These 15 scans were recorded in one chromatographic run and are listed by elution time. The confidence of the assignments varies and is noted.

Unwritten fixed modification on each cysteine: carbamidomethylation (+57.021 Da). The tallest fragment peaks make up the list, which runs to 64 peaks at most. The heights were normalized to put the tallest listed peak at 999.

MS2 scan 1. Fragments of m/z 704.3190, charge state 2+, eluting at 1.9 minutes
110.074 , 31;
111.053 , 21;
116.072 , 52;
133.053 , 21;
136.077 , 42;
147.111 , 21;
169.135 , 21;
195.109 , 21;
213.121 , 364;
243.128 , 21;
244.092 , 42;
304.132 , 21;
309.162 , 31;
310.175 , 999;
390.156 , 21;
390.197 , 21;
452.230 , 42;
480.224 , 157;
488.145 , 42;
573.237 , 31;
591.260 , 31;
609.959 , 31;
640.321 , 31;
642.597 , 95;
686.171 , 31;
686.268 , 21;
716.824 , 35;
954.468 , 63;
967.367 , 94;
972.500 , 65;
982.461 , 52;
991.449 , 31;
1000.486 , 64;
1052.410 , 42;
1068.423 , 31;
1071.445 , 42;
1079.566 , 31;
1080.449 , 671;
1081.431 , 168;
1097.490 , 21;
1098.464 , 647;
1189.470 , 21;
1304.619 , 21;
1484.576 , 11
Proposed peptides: unassigned

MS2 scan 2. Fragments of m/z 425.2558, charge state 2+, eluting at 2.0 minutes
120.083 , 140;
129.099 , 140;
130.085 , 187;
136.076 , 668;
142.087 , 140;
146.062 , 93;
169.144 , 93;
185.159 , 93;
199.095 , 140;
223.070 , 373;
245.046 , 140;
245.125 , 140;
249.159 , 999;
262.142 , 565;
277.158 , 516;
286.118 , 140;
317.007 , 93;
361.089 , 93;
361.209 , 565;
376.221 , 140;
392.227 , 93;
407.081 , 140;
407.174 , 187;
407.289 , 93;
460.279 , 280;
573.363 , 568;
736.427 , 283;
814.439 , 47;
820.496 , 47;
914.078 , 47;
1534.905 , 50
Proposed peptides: {"LYIVVDK": "probable"}
Formula: C41H68N8O11
Mass error: -4.4 ppm
Ion assignments: 249.159 a2, 136.076 Imm-Y, 573.363 y5, 262.142 y2, 361.209 y3, 277.158 b2, 736.427 y6, 460.279 y4, 130.085 y1-NH3

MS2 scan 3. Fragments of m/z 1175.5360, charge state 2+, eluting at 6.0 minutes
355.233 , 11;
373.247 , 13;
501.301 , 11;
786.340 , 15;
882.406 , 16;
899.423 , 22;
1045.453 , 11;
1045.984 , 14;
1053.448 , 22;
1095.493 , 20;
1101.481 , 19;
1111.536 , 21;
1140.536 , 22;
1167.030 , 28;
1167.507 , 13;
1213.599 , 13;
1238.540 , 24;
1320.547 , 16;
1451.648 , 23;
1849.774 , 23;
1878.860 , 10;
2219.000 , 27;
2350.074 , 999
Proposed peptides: no confident match

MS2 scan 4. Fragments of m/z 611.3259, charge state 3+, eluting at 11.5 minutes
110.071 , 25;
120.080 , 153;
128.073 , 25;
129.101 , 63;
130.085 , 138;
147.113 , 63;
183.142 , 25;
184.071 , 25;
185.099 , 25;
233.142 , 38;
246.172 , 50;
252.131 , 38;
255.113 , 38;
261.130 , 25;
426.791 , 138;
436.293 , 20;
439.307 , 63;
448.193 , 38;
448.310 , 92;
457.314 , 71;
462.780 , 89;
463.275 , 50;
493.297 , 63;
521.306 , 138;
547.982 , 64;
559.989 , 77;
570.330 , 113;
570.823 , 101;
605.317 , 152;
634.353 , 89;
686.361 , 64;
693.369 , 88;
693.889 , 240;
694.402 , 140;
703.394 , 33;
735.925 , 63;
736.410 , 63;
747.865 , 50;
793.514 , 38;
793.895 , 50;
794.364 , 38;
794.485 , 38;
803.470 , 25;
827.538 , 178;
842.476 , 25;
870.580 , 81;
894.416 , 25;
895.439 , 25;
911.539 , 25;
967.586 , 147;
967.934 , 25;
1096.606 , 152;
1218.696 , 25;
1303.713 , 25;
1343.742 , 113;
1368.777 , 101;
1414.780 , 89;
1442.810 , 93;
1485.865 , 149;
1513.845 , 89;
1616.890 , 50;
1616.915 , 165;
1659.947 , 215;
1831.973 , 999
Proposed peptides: not identified

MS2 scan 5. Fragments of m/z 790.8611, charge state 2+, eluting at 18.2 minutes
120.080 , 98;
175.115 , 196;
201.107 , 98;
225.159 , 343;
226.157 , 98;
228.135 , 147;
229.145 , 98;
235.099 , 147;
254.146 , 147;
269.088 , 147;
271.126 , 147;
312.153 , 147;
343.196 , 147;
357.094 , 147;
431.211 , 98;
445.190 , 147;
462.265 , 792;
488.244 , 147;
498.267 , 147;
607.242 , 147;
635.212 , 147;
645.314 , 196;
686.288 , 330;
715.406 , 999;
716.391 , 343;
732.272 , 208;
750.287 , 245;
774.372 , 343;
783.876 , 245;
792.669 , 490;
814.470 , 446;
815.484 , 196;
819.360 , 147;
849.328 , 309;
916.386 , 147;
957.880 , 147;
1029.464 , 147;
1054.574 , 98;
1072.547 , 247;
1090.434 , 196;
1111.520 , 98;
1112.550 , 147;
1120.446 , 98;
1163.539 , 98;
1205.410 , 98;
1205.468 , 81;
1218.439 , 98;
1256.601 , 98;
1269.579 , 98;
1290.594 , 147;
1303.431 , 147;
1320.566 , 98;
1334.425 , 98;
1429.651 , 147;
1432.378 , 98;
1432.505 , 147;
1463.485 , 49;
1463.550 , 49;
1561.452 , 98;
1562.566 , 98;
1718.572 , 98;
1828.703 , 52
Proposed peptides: unassigned

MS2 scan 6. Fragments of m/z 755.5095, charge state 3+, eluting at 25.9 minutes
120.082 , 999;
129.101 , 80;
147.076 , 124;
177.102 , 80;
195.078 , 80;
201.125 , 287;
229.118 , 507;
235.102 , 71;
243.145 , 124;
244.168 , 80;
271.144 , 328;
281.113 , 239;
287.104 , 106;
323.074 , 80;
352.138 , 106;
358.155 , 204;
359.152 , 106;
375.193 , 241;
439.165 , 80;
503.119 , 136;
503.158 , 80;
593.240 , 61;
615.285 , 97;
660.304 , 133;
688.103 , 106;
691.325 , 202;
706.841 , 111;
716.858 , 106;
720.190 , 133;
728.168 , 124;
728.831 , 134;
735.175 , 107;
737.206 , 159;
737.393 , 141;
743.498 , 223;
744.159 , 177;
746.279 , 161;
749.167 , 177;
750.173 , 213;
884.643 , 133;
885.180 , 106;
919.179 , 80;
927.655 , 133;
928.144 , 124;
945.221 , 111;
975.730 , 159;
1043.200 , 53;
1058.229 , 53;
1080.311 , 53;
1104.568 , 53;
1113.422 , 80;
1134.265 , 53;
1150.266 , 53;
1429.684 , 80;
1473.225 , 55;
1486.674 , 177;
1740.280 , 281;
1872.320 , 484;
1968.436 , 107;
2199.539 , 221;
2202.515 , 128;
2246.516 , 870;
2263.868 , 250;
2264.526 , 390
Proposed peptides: unidentified

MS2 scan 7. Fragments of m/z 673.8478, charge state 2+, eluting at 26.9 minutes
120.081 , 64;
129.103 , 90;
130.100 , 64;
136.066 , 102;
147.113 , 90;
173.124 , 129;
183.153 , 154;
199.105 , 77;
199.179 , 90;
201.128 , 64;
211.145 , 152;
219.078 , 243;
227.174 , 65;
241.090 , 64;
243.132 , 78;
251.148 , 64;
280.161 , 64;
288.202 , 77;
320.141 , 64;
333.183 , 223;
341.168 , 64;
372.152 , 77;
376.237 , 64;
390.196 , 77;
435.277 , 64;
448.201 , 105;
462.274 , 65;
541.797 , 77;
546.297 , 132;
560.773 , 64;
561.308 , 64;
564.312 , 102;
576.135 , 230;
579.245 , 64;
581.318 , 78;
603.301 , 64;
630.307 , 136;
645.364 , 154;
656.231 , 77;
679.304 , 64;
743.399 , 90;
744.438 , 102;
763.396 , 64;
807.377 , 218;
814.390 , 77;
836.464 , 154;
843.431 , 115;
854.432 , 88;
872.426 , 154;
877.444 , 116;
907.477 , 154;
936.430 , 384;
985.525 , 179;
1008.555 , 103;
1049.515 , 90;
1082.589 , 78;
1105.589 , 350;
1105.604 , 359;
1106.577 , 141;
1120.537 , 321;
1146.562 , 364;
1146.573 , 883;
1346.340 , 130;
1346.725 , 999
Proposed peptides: {"TVPLEIM[Oxidation]VDGEK": "probable"}
Formula: C58H99N13O21S
Mass error: +0.8 ppm
Ion assignments: 1146.573 y10, 936.430 y8, 333.183 y3, 807.377 y7, 630.307 y6-CH4SO, 448.201 y4, 1049.515 y9, 129.103 y1-H2O, 147.113 y1, 280.161 b3-H2O

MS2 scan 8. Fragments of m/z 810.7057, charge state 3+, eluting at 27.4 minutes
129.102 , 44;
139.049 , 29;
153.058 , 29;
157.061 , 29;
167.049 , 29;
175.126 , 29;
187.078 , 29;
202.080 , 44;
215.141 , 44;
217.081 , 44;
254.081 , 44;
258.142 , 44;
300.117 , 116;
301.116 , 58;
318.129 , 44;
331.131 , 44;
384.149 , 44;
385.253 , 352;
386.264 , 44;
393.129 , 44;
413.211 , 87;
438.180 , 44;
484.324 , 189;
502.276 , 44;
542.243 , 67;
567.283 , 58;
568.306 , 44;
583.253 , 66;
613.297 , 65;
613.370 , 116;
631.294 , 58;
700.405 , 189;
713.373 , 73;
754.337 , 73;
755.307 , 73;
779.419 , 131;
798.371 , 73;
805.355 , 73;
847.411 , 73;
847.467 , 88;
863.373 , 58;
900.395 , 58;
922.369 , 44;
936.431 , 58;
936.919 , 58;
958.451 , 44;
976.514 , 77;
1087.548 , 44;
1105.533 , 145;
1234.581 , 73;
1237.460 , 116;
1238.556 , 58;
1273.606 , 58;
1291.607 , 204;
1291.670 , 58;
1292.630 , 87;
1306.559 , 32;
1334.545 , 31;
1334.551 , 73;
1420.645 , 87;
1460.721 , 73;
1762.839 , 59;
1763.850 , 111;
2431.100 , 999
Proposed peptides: no reliable match

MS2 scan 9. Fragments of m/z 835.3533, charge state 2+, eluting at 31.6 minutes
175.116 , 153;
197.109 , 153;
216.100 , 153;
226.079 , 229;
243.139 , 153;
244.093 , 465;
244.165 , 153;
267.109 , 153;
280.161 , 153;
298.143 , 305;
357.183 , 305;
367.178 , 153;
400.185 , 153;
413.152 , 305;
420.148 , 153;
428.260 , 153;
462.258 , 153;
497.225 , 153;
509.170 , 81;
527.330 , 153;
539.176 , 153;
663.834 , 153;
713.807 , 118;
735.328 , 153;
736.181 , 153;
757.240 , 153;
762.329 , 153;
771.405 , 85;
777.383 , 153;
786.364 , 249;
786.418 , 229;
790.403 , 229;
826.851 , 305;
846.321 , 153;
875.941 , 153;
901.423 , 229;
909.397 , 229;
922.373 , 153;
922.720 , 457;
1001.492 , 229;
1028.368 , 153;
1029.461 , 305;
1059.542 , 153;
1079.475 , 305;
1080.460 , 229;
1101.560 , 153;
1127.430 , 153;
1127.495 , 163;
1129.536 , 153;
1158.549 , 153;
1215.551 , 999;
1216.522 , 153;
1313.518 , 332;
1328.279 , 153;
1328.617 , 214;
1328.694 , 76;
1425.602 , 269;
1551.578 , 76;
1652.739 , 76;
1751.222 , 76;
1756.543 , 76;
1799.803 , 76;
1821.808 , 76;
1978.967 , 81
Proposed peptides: no confident match

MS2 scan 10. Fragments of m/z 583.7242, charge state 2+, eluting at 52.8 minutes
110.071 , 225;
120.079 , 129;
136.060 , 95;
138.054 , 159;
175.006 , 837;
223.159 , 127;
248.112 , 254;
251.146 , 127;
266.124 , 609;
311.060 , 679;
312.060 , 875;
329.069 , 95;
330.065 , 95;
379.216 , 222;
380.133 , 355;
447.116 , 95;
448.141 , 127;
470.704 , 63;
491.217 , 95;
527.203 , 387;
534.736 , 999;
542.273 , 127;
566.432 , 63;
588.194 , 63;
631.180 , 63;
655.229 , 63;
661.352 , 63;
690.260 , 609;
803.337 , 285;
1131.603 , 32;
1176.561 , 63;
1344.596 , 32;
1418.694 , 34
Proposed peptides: unknown

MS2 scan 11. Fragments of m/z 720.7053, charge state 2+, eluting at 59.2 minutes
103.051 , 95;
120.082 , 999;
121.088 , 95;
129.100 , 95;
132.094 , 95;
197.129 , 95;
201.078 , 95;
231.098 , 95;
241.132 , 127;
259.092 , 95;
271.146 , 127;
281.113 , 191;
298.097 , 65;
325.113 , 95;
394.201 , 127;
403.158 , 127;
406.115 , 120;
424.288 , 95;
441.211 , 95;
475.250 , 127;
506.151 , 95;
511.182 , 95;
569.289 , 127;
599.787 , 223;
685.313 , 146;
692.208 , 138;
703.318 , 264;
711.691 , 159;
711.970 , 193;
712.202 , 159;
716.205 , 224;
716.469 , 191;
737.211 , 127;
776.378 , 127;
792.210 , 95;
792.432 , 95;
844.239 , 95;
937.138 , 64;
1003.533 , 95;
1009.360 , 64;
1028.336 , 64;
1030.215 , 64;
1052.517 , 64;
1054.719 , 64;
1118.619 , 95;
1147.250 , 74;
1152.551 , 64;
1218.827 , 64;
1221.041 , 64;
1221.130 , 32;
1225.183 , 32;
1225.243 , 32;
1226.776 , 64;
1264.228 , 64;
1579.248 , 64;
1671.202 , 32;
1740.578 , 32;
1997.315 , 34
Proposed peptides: not identified

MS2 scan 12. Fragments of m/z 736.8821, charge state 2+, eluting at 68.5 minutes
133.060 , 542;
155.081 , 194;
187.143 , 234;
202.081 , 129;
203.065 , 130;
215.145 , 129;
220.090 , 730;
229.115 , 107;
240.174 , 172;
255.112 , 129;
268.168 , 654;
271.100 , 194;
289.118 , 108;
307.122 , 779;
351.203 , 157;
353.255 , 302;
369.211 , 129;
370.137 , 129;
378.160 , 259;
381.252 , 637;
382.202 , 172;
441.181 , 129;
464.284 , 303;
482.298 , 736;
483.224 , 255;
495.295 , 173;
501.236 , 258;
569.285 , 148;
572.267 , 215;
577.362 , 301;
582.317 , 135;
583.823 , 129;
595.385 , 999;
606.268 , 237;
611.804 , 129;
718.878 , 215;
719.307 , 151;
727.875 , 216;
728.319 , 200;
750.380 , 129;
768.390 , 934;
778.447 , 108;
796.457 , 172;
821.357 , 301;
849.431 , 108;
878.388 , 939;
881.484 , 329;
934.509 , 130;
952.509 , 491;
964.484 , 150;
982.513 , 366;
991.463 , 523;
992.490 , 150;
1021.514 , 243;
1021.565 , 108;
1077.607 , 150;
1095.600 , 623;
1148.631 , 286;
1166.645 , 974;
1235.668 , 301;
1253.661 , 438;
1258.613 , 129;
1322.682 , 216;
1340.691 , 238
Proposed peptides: no confident match

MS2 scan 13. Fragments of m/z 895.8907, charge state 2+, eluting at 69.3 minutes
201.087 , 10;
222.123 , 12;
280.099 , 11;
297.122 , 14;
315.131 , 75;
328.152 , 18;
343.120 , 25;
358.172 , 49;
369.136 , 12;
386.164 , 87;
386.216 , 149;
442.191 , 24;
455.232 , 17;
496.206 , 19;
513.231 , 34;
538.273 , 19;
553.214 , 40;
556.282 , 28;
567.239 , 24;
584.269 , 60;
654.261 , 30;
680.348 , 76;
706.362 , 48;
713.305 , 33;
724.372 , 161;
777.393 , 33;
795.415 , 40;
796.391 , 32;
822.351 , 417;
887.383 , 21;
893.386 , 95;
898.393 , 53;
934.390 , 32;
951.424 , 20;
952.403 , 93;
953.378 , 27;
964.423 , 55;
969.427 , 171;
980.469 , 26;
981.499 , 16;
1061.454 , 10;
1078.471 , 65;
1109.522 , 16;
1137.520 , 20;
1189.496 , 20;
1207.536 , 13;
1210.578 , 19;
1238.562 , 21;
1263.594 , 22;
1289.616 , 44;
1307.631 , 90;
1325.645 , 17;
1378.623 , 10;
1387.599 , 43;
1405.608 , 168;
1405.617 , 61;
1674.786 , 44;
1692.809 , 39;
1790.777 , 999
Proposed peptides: unidentified

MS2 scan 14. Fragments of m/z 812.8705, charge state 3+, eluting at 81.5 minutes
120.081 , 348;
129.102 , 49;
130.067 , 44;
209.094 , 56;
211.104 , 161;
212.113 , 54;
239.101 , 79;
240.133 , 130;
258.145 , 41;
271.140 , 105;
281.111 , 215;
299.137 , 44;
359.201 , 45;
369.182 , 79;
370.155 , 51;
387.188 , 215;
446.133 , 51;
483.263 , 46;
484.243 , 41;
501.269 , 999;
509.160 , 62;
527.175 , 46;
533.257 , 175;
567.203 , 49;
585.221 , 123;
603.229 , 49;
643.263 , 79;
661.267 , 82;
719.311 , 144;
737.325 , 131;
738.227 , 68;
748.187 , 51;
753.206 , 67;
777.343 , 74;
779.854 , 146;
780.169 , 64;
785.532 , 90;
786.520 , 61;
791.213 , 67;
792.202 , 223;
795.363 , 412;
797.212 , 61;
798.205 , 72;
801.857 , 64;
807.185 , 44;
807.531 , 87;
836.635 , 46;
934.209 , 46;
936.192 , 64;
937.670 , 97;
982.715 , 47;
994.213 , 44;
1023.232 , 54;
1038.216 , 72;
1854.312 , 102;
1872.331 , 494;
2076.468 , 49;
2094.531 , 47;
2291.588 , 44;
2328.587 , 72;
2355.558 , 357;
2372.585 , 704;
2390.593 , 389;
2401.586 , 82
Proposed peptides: unknown

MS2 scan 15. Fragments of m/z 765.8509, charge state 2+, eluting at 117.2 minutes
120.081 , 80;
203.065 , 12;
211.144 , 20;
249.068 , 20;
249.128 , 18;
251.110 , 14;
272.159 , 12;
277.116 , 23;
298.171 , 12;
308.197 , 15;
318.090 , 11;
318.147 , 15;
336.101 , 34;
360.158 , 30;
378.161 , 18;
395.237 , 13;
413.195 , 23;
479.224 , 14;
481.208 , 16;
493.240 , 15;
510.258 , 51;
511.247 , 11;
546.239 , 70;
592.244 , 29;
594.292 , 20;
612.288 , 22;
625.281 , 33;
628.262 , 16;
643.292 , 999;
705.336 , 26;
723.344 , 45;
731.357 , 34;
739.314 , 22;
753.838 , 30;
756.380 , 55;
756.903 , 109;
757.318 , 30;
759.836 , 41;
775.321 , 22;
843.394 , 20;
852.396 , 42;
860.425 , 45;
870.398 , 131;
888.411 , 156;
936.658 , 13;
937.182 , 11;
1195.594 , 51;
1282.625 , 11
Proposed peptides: unknown

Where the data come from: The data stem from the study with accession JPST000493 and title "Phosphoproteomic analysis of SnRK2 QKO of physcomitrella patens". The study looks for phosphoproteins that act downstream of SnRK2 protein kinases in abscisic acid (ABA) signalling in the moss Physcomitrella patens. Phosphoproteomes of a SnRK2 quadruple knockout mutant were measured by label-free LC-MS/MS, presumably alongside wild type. Conditions of this sample: organism: Physcomitrella patens. Proteolysis was carried out with trypsin. Measurements were performed with TripleTOF 5600 as the instrument.